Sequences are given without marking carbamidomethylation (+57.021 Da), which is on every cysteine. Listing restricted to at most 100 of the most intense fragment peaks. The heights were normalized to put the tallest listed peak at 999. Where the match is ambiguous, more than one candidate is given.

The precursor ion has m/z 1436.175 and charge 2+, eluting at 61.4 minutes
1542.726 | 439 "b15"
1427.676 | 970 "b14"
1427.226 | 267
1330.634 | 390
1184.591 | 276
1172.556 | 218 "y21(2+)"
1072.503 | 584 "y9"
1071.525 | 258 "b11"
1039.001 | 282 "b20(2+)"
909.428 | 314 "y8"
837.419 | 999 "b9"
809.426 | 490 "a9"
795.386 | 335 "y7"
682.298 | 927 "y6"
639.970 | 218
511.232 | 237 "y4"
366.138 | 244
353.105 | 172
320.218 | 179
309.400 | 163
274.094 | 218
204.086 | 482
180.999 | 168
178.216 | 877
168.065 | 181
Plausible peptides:
#1 VSVNGATAHPHIENDGTVYNIGNCFGK: 90%
Mods: only the fixed ones
Molecular formula: C123H187N37O41S
Monoisotopic mass: 2870.3406 Da
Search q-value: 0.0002
Source protein: Retinoid isomerohydrolase (RPE65, Q16518)
Location: 172-198
Order not shown by the fragments: V1-A6, T7-H9, P10-H11, I12-N14, G16-V18, G22-N23, C24-K27

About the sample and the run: Species: Homo sapiens. Conditions of this sample: material: retinal pigment epithelium, organelle-enriched fraction; clinical group: early AMD (Minnesota Grading System stage 2). The protease here was trypsin. MS/MS acquired on Orbitrap Fusion Lumos.